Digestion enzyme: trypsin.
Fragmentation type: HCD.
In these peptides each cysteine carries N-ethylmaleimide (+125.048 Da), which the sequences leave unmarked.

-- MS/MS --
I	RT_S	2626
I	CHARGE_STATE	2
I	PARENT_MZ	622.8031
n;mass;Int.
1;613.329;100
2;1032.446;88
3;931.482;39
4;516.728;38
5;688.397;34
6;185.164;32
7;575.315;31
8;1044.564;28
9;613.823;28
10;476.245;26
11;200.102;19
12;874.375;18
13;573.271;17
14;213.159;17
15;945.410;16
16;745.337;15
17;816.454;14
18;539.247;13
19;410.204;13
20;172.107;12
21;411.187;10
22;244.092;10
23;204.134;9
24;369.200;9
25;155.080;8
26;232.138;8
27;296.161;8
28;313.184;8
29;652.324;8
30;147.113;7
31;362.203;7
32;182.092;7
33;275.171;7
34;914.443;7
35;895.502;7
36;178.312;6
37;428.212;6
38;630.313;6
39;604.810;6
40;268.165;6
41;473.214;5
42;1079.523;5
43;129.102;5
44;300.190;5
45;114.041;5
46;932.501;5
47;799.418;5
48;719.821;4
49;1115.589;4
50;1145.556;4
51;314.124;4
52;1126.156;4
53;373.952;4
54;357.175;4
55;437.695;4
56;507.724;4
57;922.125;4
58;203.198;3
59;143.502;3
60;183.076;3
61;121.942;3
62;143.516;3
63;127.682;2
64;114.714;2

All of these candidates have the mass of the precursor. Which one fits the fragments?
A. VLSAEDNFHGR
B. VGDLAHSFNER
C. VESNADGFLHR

Select A (VLSAEDNFHGR). In terms of matched b and y ions, the counts are 14 for A, 2 for B and 2 for C.

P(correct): 0.99
Interpreted peaks:
ion	m/z
a2	185.164
b2	213.159
y2	232.138
b3	300.190
y3	369.200
y7(2+)	437.695
y8(2+)	473.214
y9-18(2+)	507.724
y9(2+)	516.728
y10(2+)	573.271
y5	630.313
y6	745.337
y7	874.375
y8	945.410
y9	1032.446
y10	1145.556